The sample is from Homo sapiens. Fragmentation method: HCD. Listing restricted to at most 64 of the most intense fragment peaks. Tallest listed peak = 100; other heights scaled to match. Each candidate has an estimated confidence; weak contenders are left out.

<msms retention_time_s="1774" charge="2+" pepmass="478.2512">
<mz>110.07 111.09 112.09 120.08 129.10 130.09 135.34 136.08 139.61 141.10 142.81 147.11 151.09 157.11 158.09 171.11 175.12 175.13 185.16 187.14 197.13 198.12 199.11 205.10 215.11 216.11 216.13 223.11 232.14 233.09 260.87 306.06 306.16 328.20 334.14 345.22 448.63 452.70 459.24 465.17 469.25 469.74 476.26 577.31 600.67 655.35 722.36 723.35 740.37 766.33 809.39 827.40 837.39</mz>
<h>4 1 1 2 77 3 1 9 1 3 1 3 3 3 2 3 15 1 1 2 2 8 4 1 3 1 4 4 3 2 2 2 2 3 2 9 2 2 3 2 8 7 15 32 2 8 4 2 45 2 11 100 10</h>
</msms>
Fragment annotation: immonium R-NH3 at 112.09, immonium Y at 136.08, y1-H2O+ at 157.11, y1-NH3+ at 158.09, int. LG at 171.11, y1+ at 175.12, b2-H2O+ at 198.12, b2-NH3+ at 199.11, int. TM-CO at 205.10, y2-NH3+ at 215.11, b2+ at 216.13, y2+ at 232.14, int. TM at 233.09, y3-NH3+ at 328.20, y3+ at 345.22, y4-NH3+ at 459.24, precursor-H2O++ at 469.25, y4+ at 476.26, y5+ at 577.31, y6-H2O+ at 722.36, y6-NH3+ at 723.35, y6+ at 740.37, y7-H2O+ at 809.39, y7+ at 827.40
Candidate sequences:
  KSYTMLGR [99%]
Calculated monoisotopic mass: 954.4957 Da
Backbone bonds with an ion: 7 of 7
Species: Homo sapiens
Precursor neutral mass: 954.488 Da
Residues whose order the peaks leave open: none